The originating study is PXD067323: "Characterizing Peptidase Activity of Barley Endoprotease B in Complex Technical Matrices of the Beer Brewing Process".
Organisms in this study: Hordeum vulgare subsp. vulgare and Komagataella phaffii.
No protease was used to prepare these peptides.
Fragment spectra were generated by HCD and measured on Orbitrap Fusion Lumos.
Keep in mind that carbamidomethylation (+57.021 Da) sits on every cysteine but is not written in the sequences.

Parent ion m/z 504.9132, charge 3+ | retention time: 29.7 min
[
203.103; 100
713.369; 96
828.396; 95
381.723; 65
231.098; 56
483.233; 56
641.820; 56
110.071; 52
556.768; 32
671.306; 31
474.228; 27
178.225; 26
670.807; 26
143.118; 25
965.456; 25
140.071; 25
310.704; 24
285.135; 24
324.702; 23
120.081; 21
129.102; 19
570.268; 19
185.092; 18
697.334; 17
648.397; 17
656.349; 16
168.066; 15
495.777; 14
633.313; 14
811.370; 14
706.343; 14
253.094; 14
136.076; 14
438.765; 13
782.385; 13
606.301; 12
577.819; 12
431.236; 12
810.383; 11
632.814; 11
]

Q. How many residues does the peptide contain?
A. Residue count: 13.

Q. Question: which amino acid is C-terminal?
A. R, that is, arginine.

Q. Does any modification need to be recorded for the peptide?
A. Nope.

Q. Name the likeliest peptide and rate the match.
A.
* TEAVFHDGPQQQR - 99%

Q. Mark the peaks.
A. 110.071 immonium H, 120.081 immonium F, 203.103 a2+, 231.098 b2+, 253.094 int(HD), 285.135 int(FH), 431.236 y3+, 474.228 y8-H2O++, 483.233 y8++, 556.768 y9++, 606.301 y10++, 632.814 y11-H2O++, 633.313 y11-H2O++ 13C, 641.820 y11++, 656.349 y5+, 697.334 y12-H2O++, 706.343 y12++, 713.369 y6+, 810.383 y7-H2O+, 811.370 y7-NH3+, 828.396 y7+, 965.456 y8+

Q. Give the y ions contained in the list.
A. y3, y5, y6, y7, y8, y9, y10, y11 and y12.

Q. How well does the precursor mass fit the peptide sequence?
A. The calculated m/z equals 504.9112; accordingly, the error equals +4.0 ppm.